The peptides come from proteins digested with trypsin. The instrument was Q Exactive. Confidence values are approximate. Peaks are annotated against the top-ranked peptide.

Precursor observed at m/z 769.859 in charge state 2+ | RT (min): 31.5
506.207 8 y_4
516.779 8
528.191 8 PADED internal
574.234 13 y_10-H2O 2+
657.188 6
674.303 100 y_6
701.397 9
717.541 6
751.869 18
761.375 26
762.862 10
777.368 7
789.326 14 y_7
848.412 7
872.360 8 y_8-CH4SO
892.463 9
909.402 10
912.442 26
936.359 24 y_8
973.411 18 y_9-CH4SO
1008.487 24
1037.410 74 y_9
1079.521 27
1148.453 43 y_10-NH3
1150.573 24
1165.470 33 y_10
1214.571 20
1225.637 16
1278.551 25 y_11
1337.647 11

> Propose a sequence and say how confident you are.
LFIQTM[Oxidation]DPADEDK
Assignment confidence: 99%